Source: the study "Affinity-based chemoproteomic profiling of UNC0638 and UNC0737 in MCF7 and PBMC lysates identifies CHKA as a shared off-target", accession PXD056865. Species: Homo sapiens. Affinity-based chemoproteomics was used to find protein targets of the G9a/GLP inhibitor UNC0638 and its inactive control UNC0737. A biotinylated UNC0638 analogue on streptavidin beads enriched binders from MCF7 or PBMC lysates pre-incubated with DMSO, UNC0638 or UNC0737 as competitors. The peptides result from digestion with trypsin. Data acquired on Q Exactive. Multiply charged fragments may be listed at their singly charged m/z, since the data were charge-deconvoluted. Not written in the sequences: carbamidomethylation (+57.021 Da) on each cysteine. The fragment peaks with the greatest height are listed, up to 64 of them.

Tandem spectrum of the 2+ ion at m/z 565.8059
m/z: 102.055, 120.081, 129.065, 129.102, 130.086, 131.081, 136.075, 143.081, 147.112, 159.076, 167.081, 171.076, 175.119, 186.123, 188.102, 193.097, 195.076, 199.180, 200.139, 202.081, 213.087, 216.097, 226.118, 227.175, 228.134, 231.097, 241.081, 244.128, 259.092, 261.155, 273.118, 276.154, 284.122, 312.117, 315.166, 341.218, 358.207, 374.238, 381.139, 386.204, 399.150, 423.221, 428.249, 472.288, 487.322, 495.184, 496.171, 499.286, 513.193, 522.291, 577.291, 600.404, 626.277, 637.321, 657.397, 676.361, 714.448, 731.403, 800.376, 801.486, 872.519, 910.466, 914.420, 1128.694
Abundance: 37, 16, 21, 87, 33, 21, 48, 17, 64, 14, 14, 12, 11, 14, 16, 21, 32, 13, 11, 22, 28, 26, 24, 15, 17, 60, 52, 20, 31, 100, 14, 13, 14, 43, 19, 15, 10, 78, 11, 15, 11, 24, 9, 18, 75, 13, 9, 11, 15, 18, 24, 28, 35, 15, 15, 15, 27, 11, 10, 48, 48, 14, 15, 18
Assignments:
102.055 a1
129.102 y1-H2O
130.086 y1-NH3
131.081 internal AS-CO
147.112 y1
159.076 internal AS
199.180 internal IL-CO
200.139 internal NI-CO
202.081 internal SN
227.175 internal IL
228.134 internal NI
231.097 a2
241.081 b2-H2O
244.128 y2-NH3
259.092 b2
261.155 y2
273.118 internal ASN
312.117 b3-H2O
315.166 internal SNI
341.218 internal NIL
374.238 y3
386.204 internal ASNI
399.150 b4-H2O
428.249 y8-NH3++
487.322 y4
513.193 b5-H2O
600.404 y5
626.277 b6-H2O
714.448 y6
801.486 y7
872.519 y8
Plausible peptides:
- EEASNILLNK	99%
Calculated monoisotopic mass: 1129.5979 Da | Matched intensity: 65% | From protein: Unconventional myosin-If (MYO1F, O00160) | Species: Homo sapiens | Precursor neutral mass: 1129.597 Da